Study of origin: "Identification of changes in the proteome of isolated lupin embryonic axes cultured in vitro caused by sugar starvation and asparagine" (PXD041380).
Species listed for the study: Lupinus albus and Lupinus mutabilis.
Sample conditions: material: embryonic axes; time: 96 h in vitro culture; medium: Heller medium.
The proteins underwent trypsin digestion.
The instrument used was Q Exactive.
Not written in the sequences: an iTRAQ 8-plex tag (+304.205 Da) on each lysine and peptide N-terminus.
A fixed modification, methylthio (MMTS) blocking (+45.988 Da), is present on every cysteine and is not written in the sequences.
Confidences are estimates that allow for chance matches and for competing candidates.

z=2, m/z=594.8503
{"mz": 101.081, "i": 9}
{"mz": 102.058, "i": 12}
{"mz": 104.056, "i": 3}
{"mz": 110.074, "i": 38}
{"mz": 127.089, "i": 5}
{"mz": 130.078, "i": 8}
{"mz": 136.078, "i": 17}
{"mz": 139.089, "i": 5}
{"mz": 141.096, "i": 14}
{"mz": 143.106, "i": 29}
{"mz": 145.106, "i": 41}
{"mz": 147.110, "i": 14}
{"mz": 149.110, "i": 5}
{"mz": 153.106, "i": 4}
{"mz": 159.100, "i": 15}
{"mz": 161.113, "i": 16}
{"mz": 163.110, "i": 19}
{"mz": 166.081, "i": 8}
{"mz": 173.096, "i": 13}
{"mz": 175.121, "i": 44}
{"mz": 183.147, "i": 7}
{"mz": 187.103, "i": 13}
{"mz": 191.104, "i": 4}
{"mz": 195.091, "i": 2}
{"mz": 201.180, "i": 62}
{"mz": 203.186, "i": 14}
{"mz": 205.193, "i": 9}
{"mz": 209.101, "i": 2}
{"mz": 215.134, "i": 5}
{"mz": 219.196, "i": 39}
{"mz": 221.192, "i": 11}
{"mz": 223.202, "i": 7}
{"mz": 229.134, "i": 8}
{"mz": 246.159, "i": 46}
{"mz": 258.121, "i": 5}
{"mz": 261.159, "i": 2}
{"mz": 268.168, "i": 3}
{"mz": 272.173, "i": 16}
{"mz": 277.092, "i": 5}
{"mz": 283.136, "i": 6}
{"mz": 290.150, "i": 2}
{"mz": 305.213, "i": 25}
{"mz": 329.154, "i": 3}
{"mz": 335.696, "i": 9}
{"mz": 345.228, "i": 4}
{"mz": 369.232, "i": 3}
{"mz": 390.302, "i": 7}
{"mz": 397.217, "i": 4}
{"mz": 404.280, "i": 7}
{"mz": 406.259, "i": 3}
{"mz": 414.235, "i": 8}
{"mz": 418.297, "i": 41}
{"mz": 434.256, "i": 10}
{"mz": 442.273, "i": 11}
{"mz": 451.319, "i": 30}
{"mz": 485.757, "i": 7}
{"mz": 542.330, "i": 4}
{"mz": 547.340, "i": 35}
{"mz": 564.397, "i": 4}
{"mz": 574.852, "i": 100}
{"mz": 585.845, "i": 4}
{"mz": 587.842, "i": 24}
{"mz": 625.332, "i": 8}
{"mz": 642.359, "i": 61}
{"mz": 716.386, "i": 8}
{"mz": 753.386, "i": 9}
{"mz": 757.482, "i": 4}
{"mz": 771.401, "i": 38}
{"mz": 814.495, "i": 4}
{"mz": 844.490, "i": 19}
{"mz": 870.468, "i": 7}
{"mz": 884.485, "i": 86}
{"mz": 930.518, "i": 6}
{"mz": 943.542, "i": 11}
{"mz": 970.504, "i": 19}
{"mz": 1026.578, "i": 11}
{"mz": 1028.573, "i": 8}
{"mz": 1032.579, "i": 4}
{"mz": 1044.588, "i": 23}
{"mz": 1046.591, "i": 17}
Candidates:
#1 IEPLGEAR	firm
Modified residues: only the fixed ones; Chemical formula: C45[13C]7H89N14[15N]O16; Theoretical neutral mass: 1187.6817 Da; Mass error: +3.7 ppm; Explained intensity: 27%
Peak assignments:
m/z 175.121: y(1) +R
m/z 246.159: y(2) +A
m/z 642.359: y(6)
m/z 771.401: y(7) +E
m/z 418.297: b(1) +I
m/z 547.340: b(2) +E
m/z 757.482: b(4) +PL
m/z 814.495: b(5) +G
m/z 943.542: b(6) +E
m/z 625.332: y(6)-NH3
m/z 753.386: y(7)-H2O
m/z 390.302: a(1)
m/z 585.845: p-H2O 2+
m/z 268.168: internal-PLG
m/z 305.213: cleaved tag